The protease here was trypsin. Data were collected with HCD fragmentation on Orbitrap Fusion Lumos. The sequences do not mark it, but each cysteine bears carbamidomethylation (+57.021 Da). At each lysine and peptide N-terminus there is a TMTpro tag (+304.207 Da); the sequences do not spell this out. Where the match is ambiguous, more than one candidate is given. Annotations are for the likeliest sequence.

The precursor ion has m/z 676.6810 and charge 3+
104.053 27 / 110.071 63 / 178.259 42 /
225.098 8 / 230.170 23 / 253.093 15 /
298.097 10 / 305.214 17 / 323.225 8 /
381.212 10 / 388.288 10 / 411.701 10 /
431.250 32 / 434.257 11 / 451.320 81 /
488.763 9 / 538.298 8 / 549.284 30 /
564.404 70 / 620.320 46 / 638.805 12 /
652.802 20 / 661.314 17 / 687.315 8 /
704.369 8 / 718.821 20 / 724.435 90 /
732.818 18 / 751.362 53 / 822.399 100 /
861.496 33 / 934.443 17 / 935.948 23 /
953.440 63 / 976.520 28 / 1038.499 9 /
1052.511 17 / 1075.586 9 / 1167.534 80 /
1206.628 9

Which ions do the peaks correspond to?
imm M (104.053), imm H (110.071), int. DH-CO (225.098), int. DH (253.093), int. HC (298.097), cleaved tag (305.214), y4++ (431.250), b1 (434.257), y1 (451.320), y5++ (488.763), y6++ (538.298), b2 (549.284), y2 (564.404), b3 (620.320), b9++ (652.802), y3 (724.435), b10++ (732.818), b4 (751.362), b5 (822.399), y4 (861.496), b6 (953.440), y5 (976.520), b7 (1052.511), y6 (1075.586), b8 (1167.534), y7 (1206.628)

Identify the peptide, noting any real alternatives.
EDAMAMVDHCLK (prob. 99%)

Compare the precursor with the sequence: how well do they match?
Using the theoretical m/z of 676.6785, one obtains an error of +3.8 ppm.